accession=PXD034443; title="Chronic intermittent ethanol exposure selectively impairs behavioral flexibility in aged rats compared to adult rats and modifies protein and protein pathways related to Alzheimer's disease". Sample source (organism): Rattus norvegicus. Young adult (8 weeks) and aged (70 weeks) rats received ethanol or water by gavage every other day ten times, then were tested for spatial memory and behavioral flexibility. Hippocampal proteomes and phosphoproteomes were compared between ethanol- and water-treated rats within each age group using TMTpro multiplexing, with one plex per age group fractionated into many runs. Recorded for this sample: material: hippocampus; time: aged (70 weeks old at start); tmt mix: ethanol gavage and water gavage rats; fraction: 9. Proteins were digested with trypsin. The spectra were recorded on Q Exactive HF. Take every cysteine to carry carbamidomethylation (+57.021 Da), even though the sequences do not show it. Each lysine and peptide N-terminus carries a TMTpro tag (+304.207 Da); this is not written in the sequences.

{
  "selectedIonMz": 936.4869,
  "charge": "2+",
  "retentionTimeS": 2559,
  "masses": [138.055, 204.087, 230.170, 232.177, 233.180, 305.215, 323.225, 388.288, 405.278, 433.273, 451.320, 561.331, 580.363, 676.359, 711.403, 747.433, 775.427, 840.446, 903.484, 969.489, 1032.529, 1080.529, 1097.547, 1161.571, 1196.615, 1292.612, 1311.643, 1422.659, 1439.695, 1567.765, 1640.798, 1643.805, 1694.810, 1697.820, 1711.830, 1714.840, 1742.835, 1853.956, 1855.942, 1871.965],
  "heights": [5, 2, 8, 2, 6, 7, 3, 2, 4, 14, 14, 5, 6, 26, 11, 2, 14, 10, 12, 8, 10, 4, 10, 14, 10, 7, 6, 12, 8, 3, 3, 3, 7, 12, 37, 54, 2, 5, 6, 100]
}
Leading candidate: QQDVQEEMEK (firm)
Modifications: only the fixed ones; Elemental formula: C66[13C]14H132N16[15N]4O28S; Calculated monoisotopic mass: 1870.9592 Da; Precursor mass error: +0.0 ppm; Bonds covered: 9 of 9; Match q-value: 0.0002; Residues the ladder does not order: none
Peak assignments:
305.215,intact tag
405.278,a(1)
433.273,b(1)
451.320,y(1)
561.331,b(2)
580.363,y(2)
676.359,b(3)
711.403,y(3)
747.433,a(4)
775.427,b(4)
840.446,y(4)
903.484,b(5)
969.489,y(5)
1032.529,b(6)
1080.529,y(6)-NH3
1097.547,y(6)
1161.571,b(7)
1196.615,y(7)
1292.612,b(8)
1311.643,y(8)
1439.695,y(9)
1871.965,prec